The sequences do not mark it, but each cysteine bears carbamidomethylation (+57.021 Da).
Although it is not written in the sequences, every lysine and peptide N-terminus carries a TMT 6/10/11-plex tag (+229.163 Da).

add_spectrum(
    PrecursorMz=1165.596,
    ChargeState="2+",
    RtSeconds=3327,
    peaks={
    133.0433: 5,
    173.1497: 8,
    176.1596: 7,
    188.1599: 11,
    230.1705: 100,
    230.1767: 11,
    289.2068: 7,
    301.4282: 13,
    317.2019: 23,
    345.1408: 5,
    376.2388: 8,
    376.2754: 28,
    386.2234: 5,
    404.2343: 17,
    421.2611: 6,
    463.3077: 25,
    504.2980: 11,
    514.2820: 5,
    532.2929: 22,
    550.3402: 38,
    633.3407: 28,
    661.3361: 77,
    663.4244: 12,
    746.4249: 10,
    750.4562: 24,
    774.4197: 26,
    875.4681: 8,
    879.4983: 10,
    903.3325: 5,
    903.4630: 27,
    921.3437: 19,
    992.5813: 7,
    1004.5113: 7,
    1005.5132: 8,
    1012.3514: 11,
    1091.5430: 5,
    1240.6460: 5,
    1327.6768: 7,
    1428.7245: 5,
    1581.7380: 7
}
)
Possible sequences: {"SSQEIETSSCLESLSSK": 0.99}
Modifications: only the fixed ones; Molecular formula: C90[13C]8H166N22[15N]2O38S; Theoretical neutral mass: 2329.1725 Da; Share of listed intensity explained: 83%; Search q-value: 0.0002; Precursor neutral mass: 2329.177 Da
Fragment ions: tag ion 230.1705, b4 661.3361, y3 550.3402, a4 633.3407, y1 376.2754, b6 903.4630, b5 774.4197, y2 463.3077, y5 750.4562, b1 317.2019, b3 532.2929, b2 404.2343, y4 663.4244, a3 504.2980, y6 879.4983, a5 746.4249, a2 376.2388, a6 875.4681, b7 isotope 1005.5132, a1 289.2068, b7 1004.5113, y7 992.5813, imm(C(cam)) 133.0433, SQE internal 345.1408, b8 1091.5430, b3-H2O 514.2820, b2-H2O 386.2234

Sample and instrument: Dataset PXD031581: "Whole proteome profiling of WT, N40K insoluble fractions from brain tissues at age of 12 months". Material from Mus musculus was analysed. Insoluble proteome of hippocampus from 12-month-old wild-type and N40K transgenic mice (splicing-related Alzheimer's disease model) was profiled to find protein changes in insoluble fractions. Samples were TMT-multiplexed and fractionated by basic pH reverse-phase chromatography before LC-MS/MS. Recorded for this sample: run type: fraction series; material: hippocampus; time: 12 months of age; extract: RIPA-insoluble fraction (8 M urea, 2% SDS); tmt mix: wild type and N40K transgenic; fraction: 33. The digesting enzyme was trypsin. MS instrument: Q Exactive HF | fragmentation: HCD.